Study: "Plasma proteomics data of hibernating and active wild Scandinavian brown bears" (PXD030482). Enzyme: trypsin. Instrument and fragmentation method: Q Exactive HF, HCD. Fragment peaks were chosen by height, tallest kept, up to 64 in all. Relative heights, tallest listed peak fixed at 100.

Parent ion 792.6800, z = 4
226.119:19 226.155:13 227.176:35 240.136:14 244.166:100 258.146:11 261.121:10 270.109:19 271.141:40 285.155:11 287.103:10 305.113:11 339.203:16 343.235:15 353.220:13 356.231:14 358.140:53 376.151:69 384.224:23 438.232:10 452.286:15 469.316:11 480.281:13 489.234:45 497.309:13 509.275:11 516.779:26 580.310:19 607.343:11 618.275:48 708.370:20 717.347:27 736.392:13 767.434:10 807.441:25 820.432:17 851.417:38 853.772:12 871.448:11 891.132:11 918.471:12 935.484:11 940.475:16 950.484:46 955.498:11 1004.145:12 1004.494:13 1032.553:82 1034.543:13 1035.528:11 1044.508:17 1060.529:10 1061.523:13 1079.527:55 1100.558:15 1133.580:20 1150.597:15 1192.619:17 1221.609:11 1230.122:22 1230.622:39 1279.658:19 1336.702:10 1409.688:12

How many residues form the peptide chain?
Residues: 28.

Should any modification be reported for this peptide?
Yes, as follows: carbamidomethylation on C8.

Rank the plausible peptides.
LLGNVLVC[Carbamidomethyl]VLAHHFGKEFTPQVQAAYQK (confidence 99%)

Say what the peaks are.
227.18  b2
258.15  y2-NH3
271.14  int(GNV)
285.16  int(LGN)
384.22  int(LGNV)
438.23  y3
469.32  a5
480.28  b5-NH3
497.31  b5
509.28  y4
516.78  y9++
580.31  y5
708.37  y6
807.44  y7
871.45  y15++
891.13  y23+++
918.47  y8-NH3
935.48  y8
1032.55  y9
1035.53  y18-NH3++
1100.56  y19++
1133.58  y10
1221.61  y21-NH3++
1230.12  y21++
1230.62  y21++ iso1
1279.66  y22++
1409.69  y12

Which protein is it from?
Hemoglobin subunit beta (HBB, P68011, Ursus maritimus), residues 105 to 132 (not unique: other genes encoding it, 3).

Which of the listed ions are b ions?
b2 and b5.

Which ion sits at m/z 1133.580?
For m/z 1133.580, the assignment is y10: the last 10 residues (TPQVQAAYQK), charge 1+.

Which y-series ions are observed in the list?
y3, y4, y5, y6, y7, y8, y9, y10, y12, y15, y19, y21, y22 and y23.